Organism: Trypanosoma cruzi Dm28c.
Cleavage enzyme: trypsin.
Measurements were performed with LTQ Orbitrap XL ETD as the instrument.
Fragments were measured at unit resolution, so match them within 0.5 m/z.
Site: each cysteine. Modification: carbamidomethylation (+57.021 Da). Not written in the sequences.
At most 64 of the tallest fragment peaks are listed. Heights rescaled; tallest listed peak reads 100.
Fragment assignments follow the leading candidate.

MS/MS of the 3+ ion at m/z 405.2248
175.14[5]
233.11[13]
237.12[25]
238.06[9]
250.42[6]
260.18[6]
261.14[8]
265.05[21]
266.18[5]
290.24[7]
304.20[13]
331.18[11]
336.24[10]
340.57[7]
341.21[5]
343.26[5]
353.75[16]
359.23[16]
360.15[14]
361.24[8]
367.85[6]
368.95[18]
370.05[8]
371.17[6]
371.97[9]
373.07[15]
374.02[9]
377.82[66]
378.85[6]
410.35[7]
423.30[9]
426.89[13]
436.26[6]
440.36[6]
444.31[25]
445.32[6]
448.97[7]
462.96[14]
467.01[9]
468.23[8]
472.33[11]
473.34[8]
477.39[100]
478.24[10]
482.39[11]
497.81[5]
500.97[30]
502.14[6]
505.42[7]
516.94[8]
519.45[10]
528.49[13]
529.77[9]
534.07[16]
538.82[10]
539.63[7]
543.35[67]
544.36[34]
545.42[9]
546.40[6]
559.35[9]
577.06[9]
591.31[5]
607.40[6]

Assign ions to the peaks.
233.11  a2+
261.14  b2+
331.18  y3+
336.24  b6++
426.89  y8++
444.31  y4+
445.32  y4+ isotope
477.39  y9++
543.35  y5+

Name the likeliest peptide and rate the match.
{"M(+15.99)ITGDHVLIAK": 0.95}

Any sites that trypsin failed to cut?
The peptide contains none.